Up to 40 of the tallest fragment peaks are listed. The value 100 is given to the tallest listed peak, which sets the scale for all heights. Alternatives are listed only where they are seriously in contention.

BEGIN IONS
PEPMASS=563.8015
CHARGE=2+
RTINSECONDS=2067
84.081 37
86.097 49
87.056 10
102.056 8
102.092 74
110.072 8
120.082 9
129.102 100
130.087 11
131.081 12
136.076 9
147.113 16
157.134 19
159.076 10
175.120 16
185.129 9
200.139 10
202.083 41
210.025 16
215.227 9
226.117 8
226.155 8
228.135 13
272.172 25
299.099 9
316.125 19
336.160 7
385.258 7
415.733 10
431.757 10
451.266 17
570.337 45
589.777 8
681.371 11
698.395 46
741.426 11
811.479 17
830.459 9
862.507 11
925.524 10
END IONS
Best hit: SNNLQGQLPR (prob. 99%)
Modifications: none
Formula: C46H79N17O16
Mass error: -0.6 ppm
Explained intensity: 39%
Cleavages seen: 7 of 9
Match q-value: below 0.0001
Species: Ectocarpus siliculosus
Neutral mass: 1125.588 Da
Order not fixed by the main ion series: S1-N2, G6-Q7
Peak labels:
86.097 immonium L/I
87.056 immonium N
175.120 y1
202.083 b2
272.172 y2
299.099 b3-NH3
316.125 b3
385.258 y3
570.337 y5
681.371 y6-NH3
698.395 y6
811.479 y7
925.524 y8

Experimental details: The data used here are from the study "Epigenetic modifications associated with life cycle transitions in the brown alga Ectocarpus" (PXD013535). Biological source: Ectocarpus siliculosus. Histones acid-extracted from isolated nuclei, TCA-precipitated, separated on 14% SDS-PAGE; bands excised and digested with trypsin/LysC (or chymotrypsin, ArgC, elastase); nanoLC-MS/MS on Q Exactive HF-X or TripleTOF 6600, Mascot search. The digestion used trypsin. For these measurements the instrument was Q Exactive HF-X and fragmentation was done by HCD.